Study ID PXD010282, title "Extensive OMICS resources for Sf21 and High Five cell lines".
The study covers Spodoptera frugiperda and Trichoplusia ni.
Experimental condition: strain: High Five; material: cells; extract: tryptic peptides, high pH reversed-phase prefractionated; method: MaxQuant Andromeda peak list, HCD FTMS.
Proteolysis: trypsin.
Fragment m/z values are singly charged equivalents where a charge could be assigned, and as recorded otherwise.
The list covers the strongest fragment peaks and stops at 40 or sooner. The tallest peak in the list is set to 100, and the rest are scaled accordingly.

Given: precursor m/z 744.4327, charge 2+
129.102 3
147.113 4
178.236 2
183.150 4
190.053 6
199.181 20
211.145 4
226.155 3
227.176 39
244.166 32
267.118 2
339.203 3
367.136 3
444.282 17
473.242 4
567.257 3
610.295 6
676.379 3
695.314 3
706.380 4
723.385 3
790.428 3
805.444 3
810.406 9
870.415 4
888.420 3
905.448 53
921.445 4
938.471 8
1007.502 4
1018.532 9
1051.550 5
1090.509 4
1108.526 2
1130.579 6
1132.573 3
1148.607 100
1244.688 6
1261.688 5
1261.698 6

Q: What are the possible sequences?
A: ILIPLQSLHNDPK
Confidence: confident

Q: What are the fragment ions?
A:
mz,ion
129.102,y1-H2O+
147.113,y1+
183.150,internal-IP-CO
199.181,a2+
211.145,internal-IP
226.155,y2-H2O+
227.176,b2+
244.166,y2+
339.203,internal-PLQ
367.136,internal-HND
473.242,y4+
610.295,y5+
676.379,internal-PLQSLH
723.385,y6+
810.406,y7+
921.445,y8-NH3+
938.471,y8+
1051.550,y9+
1148.607,y10+
1244.688,b11+
1261.688,y11+

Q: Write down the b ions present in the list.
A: b2 and b11.